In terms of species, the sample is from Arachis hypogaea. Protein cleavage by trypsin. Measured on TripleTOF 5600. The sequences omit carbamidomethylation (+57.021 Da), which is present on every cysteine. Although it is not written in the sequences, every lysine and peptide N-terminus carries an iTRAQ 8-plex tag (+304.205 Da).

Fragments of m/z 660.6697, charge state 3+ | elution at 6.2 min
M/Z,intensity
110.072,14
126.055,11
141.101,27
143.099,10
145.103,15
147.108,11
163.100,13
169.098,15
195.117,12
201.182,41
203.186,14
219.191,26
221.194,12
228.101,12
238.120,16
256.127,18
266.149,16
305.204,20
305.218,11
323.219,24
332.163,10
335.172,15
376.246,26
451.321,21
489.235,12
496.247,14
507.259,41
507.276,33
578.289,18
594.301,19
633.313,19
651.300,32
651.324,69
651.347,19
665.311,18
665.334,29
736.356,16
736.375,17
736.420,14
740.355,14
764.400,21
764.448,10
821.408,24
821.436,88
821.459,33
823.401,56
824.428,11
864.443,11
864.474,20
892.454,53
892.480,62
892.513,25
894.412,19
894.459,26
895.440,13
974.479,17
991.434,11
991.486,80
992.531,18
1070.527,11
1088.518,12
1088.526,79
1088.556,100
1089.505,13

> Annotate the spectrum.
- y5, 507.259
- y6 +A, 578.289
- y7 +S, 665.311
- y8 +A, 736.356
- y9 +S, 823.401
- y10 +A, 894.412
- y11 +P, 991.486
- y11^2, 496.247
- y12 +P, 1088.526
- y15^2 +LGA, 665.334
- b2 +SD, 507.276
- b3 +S, 594.301
- b4 +G, 651.324
- b5 +L, 764.400
- b6 +G, 821.436
- b7 +A, 892.480
- y3-NH3, 332.163
- y5-H2O, 489.235
- y12-H2O, 1070.527
- b4-H2O, 633.313
- a7, 864.474
- AP-CO internal, 141.101
- AP internal, 169.098
- PAS-H2O internal, 238.120
- PAS internal, 256.127
- APP internal, 266.149

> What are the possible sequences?
SDSGLGAPPASASASASSR
Confidence: 0.99